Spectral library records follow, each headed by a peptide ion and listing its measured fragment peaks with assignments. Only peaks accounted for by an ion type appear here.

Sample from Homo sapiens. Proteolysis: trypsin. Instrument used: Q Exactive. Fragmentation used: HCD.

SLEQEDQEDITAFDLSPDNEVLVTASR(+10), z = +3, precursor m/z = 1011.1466
120.081: 443 [immonium F]
173.092: 128 [int TA]
173.128: 258 [a2]
185.127: 118 [y1]
201.123: 310 [b2]
213.086: 139 [int PD]
230.113: 235 [int EQ-CO]
240.098: 115 [int EQ-H2O]
258.109: 135 [int EQ]
263.102: 133 [int FD]
312.154: 113 [b3-H2O]
327.128: 100 [int PDN]
330.165: 101 [b3]
334.138: 115 [int AFD]
343.196: 215 [y3]
435.188: 153 [int TAFD]
444.243: 414 [y4]
456.171: 157 [int PDNE]
543.309: 221 [y5]
587.264: 118 [b5]
605.817: 182 [y11²⁺]
656.395: 326 [y6]
755.462: 180 [y7]
998.549: 172 [y9]
1074.416: 147 [b9]
1210.626: 1000 [y11]
1297.658: 397 [y12]
ID confidence: very high

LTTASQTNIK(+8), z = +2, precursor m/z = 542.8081
101.071: 130 [immonium Q]
137.115: 257 [y1-H2O]
145.097: 265 [int TA-CO]
155.126: 520 [y1]
173.092: 166 [int TA]
187.143: 1000 [a2]
197.128: 462 [b2-H2O]
215.138: 209 [b2]
268.208: 150 [y2]
483.296: 251 [y4]
698.382: 761 [y6]
769.418: 267 [y7]
870.464: 819 [y8]
ID confidence: very high

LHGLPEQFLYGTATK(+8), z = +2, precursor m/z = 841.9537
110.071: 258 [immonium H]
120.081: 106 [immonium F]
195.088: 117 [int HG]
223.155: 189 [a2]
227.102: 112 [int PE]
251.150: 852 [b2]
256.174: 122 [y2]
290.160: 151 [b3-H2O]
308.171: 1000 [b3]
355.160: 156 [int PEQ]
393.260: 205 [a4]
421.255: 197 [b4]
485.280: 146 [y5]
648.342: 141 [y6]
761.424: 81 [y7]
1262.646: 406 [y11]
1432.757: 140 [y13]
ID confidence: very high